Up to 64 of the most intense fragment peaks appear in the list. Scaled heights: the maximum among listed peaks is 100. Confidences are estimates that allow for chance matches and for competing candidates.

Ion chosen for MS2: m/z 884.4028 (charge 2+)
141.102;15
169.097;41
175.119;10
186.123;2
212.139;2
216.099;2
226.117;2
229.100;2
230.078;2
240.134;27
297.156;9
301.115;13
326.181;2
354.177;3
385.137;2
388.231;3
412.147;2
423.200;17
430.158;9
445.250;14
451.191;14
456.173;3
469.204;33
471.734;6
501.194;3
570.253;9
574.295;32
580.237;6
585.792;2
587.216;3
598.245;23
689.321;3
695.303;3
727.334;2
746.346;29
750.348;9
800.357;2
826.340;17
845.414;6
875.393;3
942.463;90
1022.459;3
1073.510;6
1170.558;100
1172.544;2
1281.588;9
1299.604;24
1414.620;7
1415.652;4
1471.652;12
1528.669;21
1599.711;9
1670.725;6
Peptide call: PAAGGDEPMPVGDEGGGVR
Match confidence: very high, 99%
Competing matches: n/a
Modified residues: none | Calculated monoisotopic mass: 1766.7894 Da | Precursor error: +1.0 ppm | Matched intensity: 90% | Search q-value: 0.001 | Precursor neutral mass: 1766.791 Da | Residues whose order the peaks leave open: P1-A2, G16-V18
Peak assignments: [(141.102, "a2"), (169.097, "b2"), (175.119, "y1"), (212.139, "a3"), (229.100, "int(PM)"), (230.078, "int(GGD)"), (240.134, "b3"), (297.156, "b4"), (301.115, "int(AGGD)"), (326.181, "a5"), (354.177, "b5"), (388.231, "y4"), (445.250, "y5"), (451.191, "b6-H2O"), (469.204, "b6"), (471.734, "y10++"), (570.253, "a7"), (574.295, "y6"), (580.237, "b7-H2O"), (598.245, "b7"), (689.321, "y7"), (695.303, "b8"), (746.346, "y8"), (800.357, "y17++"), (826.340, "b9"), (845.414, "y9"), (875.393, "parent-H2O++"), (942.463, "y10"), (1022.459, "b11"), (1073.510, "y11"), (1170.558, "y12"), (1281.588, "y13-H2O"), (1299.604, "y13"), (1414.620, "y14"), (1471.652, "y15"), (1528.669, "y16"), (1599.711, "y17")]

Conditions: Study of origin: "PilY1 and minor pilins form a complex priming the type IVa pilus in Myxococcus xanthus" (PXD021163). The sample was taken from Myxococcus xanthus DK 1622. Experimental condition: strain: DK1622 derivative. Digestion was done with trypsin. Instrument: Q Exactive.